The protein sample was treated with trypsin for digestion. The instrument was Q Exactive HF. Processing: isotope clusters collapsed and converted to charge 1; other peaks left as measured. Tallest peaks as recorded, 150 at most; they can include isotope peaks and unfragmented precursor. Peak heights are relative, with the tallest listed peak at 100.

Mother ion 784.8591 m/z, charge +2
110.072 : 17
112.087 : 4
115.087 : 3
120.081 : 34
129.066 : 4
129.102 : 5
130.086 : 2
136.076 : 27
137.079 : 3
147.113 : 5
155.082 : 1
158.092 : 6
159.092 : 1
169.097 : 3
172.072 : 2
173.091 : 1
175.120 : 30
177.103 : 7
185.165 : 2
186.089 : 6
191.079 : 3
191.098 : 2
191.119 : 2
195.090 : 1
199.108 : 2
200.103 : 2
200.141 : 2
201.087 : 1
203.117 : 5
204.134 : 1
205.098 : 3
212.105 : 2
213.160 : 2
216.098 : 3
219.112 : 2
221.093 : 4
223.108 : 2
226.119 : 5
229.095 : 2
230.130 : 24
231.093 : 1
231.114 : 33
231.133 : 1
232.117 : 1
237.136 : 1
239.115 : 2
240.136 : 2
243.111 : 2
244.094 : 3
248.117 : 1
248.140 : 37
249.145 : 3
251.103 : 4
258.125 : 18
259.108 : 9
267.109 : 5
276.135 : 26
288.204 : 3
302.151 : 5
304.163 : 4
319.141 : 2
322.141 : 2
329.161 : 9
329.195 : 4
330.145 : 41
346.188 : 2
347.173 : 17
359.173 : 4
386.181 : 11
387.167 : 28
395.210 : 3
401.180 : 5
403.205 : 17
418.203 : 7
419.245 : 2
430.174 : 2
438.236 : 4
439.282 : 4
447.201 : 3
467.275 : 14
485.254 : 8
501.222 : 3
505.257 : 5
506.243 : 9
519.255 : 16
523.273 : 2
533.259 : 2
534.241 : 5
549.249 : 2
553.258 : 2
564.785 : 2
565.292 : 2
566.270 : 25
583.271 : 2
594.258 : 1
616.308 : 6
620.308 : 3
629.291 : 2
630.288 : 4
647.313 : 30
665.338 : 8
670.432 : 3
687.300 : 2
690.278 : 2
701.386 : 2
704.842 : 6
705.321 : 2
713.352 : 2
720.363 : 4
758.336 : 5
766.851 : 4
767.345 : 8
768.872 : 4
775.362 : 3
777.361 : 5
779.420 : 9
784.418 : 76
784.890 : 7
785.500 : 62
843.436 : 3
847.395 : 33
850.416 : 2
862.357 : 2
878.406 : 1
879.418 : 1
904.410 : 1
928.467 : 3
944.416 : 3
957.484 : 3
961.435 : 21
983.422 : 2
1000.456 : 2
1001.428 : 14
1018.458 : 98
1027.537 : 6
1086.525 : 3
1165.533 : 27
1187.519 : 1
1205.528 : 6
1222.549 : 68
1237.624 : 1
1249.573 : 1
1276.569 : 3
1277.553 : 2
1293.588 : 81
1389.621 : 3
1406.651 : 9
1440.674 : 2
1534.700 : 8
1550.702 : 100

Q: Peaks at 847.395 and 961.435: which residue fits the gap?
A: The interval measures 114.040 and matches asparagine (N), residue mass 114.043.

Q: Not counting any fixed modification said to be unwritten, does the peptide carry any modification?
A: The answer is no.

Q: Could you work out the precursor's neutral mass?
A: The value is 1567.704 Da, the product of (m/z − 1.00728) and 2.

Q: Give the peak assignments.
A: 175.120 y1 +R, 304.163 y2 +E, 418.203 y3 +N, 519.255 y4 +T, 647.313 y5 +Q, 847.395 y7 +AE, 961.435 y8 +N, 1018.458 y9 +G, 1165.533 y10 +F, 583.271 y10^2, 1222.549 y11 +G, 1293.588 y12 +A, 276.135 b2 +QF, 347.173 b3 +A, 158.092 y1-NH3, 401.180 y3-NH3, 630.288 y5-NH3, 944.416 y8-NH3, 1000.456 y9-H2O, 1001.428 y9-NH3, 501.222 y9-NH3^2, 1205.528 y11-NH3, 1276.569 y12-NH3, 258.125 b2-H2O, 259.108 b2-NH3, 329.161 b3-H2O, 330.145 b3-NH3, 386.181 b4-H2O, 387.167 b4-NH3, 534.241 b5-NH3, 775.362 b8-H2O, 248.140 a2, 129.066 int AG, 172.072 int GN, 173.091 int AE-CO, 177.103 int GF-CO, 186.089 int NA, 191.119 int FA-CO, 201.087 int AE, 205.098 int GF, 216.098 int TN, 219.112 int FA, 243.111 int GNA, 244.094 int NE, 319.141 int FGN, 112.087 imm R-NH3, 120.081 imm F, 249.145 a2 isotope

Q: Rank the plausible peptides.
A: {"QFAGFGNAEQTNER": "99%"}

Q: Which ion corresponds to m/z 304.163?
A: m/z 304.163 is labelled y2, which refers to the last 2 residues (ER), charge 1+.

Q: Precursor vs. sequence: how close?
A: The m/z calculates to 784.8580, so the error is +1.3 ppm.

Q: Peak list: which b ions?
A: b2 and b3.